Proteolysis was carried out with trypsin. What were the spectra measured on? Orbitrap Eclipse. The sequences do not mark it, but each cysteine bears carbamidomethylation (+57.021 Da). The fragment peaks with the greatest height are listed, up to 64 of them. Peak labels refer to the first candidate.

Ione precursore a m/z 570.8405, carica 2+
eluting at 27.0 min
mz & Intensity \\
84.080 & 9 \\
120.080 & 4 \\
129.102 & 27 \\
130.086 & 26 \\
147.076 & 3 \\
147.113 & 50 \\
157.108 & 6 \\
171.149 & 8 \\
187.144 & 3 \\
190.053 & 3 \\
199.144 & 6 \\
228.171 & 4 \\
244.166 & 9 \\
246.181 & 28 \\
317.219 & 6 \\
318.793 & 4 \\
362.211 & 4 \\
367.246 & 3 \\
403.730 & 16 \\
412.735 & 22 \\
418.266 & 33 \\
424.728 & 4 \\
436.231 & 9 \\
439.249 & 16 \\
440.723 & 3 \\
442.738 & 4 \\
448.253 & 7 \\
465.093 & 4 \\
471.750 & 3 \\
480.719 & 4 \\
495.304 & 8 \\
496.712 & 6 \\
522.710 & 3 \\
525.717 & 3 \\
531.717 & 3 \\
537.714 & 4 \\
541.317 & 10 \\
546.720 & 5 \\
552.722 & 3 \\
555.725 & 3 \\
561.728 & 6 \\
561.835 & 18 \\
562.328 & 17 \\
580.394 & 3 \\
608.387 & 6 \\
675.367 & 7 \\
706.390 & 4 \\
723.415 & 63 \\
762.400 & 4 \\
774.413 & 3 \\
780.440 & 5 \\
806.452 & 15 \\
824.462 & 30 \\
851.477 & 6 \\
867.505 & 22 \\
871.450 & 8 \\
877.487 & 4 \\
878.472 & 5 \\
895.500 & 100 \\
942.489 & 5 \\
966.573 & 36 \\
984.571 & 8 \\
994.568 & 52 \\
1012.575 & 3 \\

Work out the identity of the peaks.
147.113 = y1, 246.181 = y2, 317.219 = y3, 418.266 = y4, 984.571 = y9, 367.246 = b3, 495.304 = b4, 608.387 = b5, 723.415 = b6, 362.211 = b6 2+, 824.462 = b7, 412.735 = b7 2+, 895.500 = b8, 448.253 = b8 2+, 994.568 = b9, 129.102 = y1-H2O, 130.086 = y1-NH3, 228.171 = y2-H2O, 706.390 = b6-NH3, 806.452 = b7-H2O, 403.730 = b7-H2O 2+, 877.487 = b8-H2O, 878.472 = b8-NH3, 439.249 = b8-H2O 2+, 580.394 = a5, 867.505 = a8, 966.573 = a9, 561.835 = prec-H2O 2+, 562.328 = prec-NH3 2+, 84.080 = imm K-NH3

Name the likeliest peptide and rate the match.
RPIQLDTAVK 99%